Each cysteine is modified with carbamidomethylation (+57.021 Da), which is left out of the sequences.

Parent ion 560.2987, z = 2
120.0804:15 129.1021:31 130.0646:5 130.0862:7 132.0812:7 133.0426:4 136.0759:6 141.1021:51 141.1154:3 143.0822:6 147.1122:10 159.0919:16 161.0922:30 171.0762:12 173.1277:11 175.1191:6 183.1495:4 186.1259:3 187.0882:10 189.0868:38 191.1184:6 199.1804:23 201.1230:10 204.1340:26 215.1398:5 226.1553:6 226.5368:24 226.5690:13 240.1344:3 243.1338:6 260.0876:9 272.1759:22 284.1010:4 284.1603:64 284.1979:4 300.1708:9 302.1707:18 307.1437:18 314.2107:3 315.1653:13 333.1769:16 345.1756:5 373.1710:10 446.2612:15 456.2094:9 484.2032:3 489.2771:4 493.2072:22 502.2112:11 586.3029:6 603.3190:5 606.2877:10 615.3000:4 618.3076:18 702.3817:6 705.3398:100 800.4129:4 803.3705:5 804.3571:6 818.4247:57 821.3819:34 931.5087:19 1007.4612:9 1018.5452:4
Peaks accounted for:
y1+ 147.1122
y2+ 204.1340
y3+ 333.1769
y4+ 446.2612
y6+ 618.3076
y7+ 705.3398
y8+ 818.4247
y9+ 931.5087
y10+ 1018.5452
b2+ 189.0868
b3+ 302.1707
y1-H2O+ 129.1021
y1-NH3+ 130.0862
y3-H2O+ 315.1653
y8-H2O+ 800.4129
b2-H2O+ 171.0762
b3-H2O+ 284.1603
a2+ 161.0922
internal SL-CO 173.1277
internal SL 201.1230
internal LE-CO 215.1398
internal LE 243.1338
internal SGD 260.0876
internal ISGD 373.1710
Sequences that fit: {"TSLISGDLEGK": 0.99}
Chemical formula: C47H82N12O19; Calculated monoisotopic mass: 1118.5819 Da; Bonds covered: 9 of 10; Protein: Voltage-dependent ion-selective channel (FOMPIDRAFT_1024988, S8DWK0); Residues: 55-65

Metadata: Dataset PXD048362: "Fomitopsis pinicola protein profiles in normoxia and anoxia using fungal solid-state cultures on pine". Sample from Fomitopsis pinicola. Proteolysis was carried out with trypsin. The measurements were made on Orbitrap Exploris 480.